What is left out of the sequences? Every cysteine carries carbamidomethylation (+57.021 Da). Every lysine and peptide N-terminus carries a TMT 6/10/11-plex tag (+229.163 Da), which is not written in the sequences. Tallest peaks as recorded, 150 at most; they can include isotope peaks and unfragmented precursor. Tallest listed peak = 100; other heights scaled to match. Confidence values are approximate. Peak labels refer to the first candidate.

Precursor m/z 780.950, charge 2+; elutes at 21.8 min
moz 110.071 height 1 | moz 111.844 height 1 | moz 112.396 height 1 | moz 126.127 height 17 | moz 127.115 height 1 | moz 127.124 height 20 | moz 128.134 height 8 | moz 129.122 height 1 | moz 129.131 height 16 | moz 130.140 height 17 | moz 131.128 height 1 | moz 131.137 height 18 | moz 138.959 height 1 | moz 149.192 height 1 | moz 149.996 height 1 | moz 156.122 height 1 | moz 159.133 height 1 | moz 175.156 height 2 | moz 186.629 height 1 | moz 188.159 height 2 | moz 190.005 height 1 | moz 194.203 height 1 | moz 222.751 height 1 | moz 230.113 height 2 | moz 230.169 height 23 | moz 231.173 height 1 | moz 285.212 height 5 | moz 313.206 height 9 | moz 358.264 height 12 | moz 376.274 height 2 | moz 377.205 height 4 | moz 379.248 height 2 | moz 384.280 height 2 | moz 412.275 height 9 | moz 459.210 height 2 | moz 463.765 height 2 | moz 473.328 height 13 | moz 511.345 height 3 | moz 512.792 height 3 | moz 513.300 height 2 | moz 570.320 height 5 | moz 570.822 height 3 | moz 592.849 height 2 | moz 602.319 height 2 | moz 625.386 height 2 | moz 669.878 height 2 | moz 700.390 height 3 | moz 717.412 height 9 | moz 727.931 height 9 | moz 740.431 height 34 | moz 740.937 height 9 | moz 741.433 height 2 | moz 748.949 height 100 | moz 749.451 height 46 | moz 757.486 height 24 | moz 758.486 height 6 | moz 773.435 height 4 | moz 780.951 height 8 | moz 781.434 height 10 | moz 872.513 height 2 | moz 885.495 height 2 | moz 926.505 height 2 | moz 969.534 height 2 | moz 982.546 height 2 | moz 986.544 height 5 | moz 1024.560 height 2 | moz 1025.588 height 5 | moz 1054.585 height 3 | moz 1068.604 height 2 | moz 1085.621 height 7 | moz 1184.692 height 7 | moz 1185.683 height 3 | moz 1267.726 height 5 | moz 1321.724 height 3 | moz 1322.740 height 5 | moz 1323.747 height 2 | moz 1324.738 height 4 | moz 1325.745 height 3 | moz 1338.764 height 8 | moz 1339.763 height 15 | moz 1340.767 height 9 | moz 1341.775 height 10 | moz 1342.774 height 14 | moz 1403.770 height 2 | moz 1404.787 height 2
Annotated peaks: y1 = 376.274; y2 = 473.328; y5 = 757.486; y5++ = 379.248; y6 = 872.513; y8 = 1085.621; y9 = 1184.692; y9++ = 592.849; b1 = 377.205; y1-H2O = 358.264; y7-NH3 = 969.534; y8-NH3 = 1068.604; b2-CH4SO = 412.275; b3-CH4SO = 511.345; b4-CH4SO = 625.386; precursor-CH4SO++ = 748.949; precursor++ = 780.951; cleaved tag = 230.169; reporter = 126.127; reporter = 127.124; reporter = 128.134; reporter = 129.131; reporter = 130.140; reporter = 131.137; cleaved tag isotope = 231.173; precursor-CH4SO++ isotope = 749.451; y5 isotope = 758.486
Ranked matches:
  M[Oxidation]VVNDAGRPK (0.99)
Modifications: oxidation on M1
Monoisotopic mass: 1559.8859 Da
Explained intensity: 60%
Bond coverage: 6 of 9
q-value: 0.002

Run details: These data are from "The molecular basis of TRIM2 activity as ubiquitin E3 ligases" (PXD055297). Species in the dataset: Homo sapiens and Mus musculus. Recorded for this sample: method: TMT isobaric labelling, high pH reversed-phase fractionation, nanoLC-MS/MS DDA; fraction: fraction 11. The digesting enzyme was trypsin. Peptide fragmentation: HCD.